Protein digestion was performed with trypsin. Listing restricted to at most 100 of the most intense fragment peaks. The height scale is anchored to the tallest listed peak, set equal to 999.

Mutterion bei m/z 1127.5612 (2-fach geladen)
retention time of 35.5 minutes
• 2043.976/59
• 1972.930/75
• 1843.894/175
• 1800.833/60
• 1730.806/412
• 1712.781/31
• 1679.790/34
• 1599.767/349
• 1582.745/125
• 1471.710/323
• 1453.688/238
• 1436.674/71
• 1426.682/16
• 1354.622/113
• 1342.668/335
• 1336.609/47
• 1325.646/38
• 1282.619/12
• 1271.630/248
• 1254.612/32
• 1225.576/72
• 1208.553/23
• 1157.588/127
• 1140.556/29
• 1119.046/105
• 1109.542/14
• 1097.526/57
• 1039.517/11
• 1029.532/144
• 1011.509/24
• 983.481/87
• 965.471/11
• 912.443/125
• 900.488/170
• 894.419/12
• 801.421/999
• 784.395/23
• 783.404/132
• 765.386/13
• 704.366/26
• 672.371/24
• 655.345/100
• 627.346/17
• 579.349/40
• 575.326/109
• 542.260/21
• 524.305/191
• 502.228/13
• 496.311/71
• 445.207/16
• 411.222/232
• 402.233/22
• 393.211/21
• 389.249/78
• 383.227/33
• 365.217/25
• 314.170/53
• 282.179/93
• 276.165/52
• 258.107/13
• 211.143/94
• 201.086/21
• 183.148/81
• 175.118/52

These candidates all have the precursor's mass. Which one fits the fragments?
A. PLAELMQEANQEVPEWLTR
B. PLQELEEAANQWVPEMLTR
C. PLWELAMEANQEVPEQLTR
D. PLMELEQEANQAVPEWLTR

A: PLAELMQEANQEVPEWLTR.

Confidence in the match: firm, 99%
What each peak is: y6 (801.421) | y14 (1730.806) | y13 (1599.767) | y11 (1342.668) | y12 (1471.710) | y10 (1271.630) | b13 (1453.688) | b4 (411.222) | b5 (524.305) | y15 (1843.894) | y7 (900.488) | y8 (1029.532) | b7 (783.404) | y9 (1157.588) | b8 (912.443) | y13-NH3 (1582.745) | b12 (1354.622) | y4 (575.326) | prec-NH3 2+ (1119.046) | b6 (655.345) | b2 (211.143) | b3 (282.179) | b9 (983.481) | a2 (183.148) | y3 (389.249) | y16 (1972.930) | b11 (1225.576) | b13-NH3 (1436.674) | a5 (496.311) | y17 (2043.976) | b10 (1097.526) | internal LAE (314.170) | y1 (175.118) | y2 (276.165) | b12-H2O (1336.609) | y11-NH3 (1325.646) | b15 (1679.790) | a4 (383.227) | y10-NH3 (1254.612) | y9-NH3 (1140.556) | y5 (704.366) | y6-NH3 (784.395) | b11-NH3 (1208.553) | internal AE (201.086) | b4-H2O (393.211) | a6 (627.346) | internal AELM (445.207) | internal QE (258.107) | internal ELMQ (502.228) | b7-H2O (765.386) | b9-H2O (965.471)